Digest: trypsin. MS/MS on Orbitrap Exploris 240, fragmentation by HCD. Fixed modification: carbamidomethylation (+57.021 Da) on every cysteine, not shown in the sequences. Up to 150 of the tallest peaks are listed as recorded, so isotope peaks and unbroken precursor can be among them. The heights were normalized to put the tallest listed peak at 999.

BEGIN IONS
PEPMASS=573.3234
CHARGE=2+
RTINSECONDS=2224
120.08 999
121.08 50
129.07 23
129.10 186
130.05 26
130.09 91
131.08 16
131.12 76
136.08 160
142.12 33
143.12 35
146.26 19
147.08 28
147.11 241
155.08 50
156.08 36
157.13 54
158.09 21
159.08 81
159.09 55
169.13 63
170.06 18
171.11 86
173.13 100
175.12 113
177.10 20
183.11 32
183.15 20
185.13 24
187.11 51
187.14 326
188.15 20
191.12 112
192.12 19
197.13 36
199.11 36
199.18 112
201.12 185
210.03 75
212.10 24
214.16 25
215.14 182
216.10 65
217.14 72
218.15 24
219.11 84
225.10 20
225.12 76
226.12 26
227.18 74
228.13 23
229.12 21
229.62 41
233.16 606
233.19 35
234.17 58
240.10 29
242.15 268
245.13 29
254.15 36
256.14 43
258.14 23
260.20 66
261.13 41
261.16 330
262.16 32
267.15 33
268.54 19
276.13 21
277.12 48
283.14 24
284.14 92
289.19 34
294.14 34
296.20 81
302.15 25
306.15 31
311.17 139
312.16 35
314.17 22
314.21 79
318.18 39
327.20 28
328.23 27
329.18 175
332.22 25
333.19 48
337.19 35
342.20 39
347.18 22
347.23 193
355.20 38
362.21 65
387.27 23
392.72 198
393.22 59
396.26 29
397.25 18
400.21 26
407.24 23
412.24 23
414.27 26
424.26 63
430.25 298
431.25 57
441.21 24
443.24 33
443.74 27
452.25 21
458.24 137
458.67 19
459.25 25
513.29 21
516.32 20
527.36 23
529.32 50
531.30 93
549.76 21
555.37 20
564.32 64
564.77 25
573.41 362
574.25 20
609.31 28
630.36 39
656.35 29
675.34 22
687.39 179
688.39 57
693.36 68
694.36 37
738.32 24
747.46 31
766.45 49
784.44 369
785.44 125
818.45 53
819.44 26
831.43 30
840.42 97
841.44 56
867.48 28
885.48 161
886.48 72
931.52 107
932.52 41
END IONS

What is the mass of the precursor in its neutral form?
(m/z − 1.00728) × 2 = 1144.632 Da.

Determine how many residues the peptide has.
Its length is 10 residues.

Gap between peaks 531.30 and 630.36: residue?
The observed gap, 99.06, agrees with the residue mass of valine (V), 99.07.

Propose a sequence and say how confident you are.
1) FITPGVTPWK [near certain]

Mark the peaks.
147.11 is y1, 333.19 is y2, 430.25 is y3, 531.30 is y4, 630.36 is y5, 687.39 is y6, 784.44 is y7, 392.72 is y7++, 885.48 is y8, 443.24 is y8++, 261.16 is b2, 362.21 is b3, 129.10 is y1-H2O, 130.09 is y1-NH3, 513.29 is y4-H2O, 867.48 is y8-H2O, 233.16 is a2, 564.32 is parent-H2O++, 155.08 is int PG, 171.11 is int TP-CO, 173.13 is int VT-CO, 183.11 is int VT-H2O, 187.14 is int IT-CO, 197.13 is int IT-H2O, 199.11 is int TP, 201.12 is int VT, 215.14 is int IT, 254.15 is int PGV, 258.14 is int GVT, 355.20 is int TPGV, 120.08 is immonium F, 159.09 is immonium W, 121.08 is immonium F M+1, 188.15 is int IT-CO M+1, 234.17 is a2 M+1, 262.16 is b2 M+1, 393.22 is y7++ M+1, 431.25 is y3 M+1, 443.74 is y8++ M+1, 688.39 is y6 M+1, 785.44 is y7 M+1, 886.48 is y8 M+1

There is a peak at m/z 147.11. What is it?
That's y1 at m/z 147.11, in other words the last residue (K), charge 1+.

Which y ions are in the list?
y1, y2, y3, y4, y5, y6, y7 and y8.

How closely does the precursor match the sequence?
The m/z should be 573.3213 in theory, so the error is +3.6 ppm.